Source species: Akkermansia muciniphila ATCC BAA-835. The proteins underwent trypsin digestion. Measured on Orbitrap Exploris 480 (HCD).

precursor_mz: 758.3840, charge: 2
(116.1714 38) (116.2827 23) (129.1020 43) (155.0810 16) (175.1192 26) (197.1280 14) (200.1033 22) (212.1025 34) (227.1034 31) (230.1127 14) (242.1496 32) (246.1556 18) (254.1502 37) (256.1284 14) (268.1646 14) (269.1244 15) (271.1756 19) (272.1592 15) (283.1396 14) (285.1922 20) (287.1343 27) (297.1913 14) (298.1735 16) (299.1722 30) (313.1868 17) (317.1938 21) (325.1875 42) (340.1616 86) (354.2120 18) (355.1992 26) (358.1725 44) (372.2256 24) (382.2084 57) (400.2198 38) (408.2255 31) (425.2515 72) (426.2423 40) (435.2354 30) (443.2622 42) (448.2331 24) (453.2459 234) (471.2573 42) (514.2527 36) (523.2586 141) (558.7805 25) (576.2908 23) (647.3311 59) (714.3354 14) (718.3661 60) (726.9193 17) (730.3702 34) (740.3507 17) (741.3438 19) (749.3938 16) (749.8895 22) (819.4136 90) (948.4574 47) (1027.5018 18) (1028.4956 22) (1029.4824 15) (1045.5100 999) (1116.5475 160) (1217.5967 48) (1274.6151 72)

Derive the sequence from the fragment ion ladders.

Converting the precursor at m/z 758.3840 (2+) to neutral mass gives 1514.753 Da.

We read the y series from the C-terminus, starting from water plus a proton (19.018):
y1 175.1192: +156.1014 = R
y2 246.1556: +71.0364 = A
y3 317.1938: +71.0382 = A
y4 448.2331: +131.0393 = M
y5 576.2908: +128.0577 = Q
y6 647.3311: +71.0403 = A
y7 718.3661: +71.0350 = A
y8 819.4136: +101.0475 = T
y9 948.4574: +129.0438 = E
y10 1045.5100: +97.0526 = P
y11 1116.5475: +71.0375 = A
y12 1217.5967: +101.0492 = T
y13 1274.6151: +57.0184 = G
From the final y ion to the full peptide (MH+): 241.15 = a gap (could be L/I + Q, in either order)

b ions: N-terminus first, starting mass one proton (1.007):
b 242.1496: +241.1423 = a gap (could be L/I + Q, in either order)
b 299.1722: +57.0226 = G
b 400.2198: +101.0476 = T
b 471.2573: +71.0375 = A

What the steps support is <241.1423>GTAPETAAQMAAR; they leave the rest open.

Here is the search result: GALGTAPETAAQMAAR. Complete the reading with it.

241.1423 Da is GAL, whose residues add up to 241.143.
The peptide's calculated mass is 1514.751 Da.

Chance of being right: 99%
Peaks accounted for:
  1045.51 y10
  453.25 b6-H2O
  1116.55 y11
  523.26 y10^2
  819.41 y8
  1274.62 y13
  718.37 y7
  647.33 y6
  382.21 b5-H2O
  1217.60 y12
  948.46 y9
  471.26 b6
  443.26 a6
  400.22 b5
  254.15 internal LGT-H2O
  514.25 y10-H2O^2
  212.10 internal GTA-H2O
  242.15 b3
  227.10 internal PE
  299.17 b4
  175.12 y1
  558.78 y11^2
  372.23 a5
  448.23 y4
  576.29 y5
  200.10 internal AQ
  317.19 y3
  271.18 a4
  246.16 y2
  1027.50 y10-H2O
  272.16 internal LGT
  230.11 internal GTA